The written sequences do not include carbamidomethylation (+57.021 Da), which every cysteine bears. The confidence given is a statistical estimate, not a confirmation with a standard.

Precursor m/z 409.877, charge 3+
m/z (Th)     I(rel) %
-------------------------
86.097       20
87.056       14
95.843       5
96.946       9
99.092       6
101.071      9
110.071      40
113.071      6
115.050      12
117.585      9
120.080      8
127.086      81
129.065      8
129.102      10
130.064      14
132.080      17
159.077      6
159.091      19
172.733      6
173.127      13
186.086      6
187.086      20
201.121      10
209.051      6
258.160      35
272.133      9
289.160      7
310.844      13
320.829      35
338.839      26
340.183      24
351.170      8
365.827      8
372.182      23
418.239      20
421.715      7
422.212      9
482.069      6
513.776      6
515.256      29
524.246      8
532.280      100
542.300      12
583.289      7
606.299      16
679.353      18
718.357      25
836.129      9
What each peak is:
Imm-L/I 86.10
a2+ 87.06
Imm-Q 101.07
Imm-H 110.07
b2+ 115.05
b3+ 186.09
b8++ 340.18
y6++ 372.18
y7++ 421.72
int HGVQ 422.21
y5-CH4SO+ 542.30
y5+ 606.30
b8+ 679.35
Sequence: GGASLVHGVQM[+15.9949]R
Match confidence: 0.99
Elemental formula: C50H86N18O16S
Matched intensity: 26%
Backbone bonds with an ion: 6 of 11
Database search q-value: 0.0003
Species: Nitrospira moscoviensis
Residues the ladder does not order: S4-L5, V9-R12

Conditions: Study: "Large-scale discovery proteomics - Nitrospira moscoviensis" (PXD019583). The sample was prepared from Nitrospira moscoviensis. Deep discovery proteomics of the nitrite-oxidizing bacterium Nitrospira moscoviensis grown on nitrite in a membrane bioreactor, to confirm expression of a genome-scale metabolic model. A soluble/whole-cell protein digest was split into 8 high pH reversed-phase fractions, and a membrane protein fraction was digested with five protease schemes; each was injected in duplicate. The sample: run type: fraction series; strain: M-1; genome: NZ_CP011801.1; material: cells; medium: NOB mineral salts medium with nitrite; setting: membrane bioreactor, steady state; extract: soluble protein fraction, high pH reversed-phase fractionated; fraction: high pH fraction 5. Enzyme used for proteolysis: trypsin. The mass spectrometer used for acquisition was Q Exactive.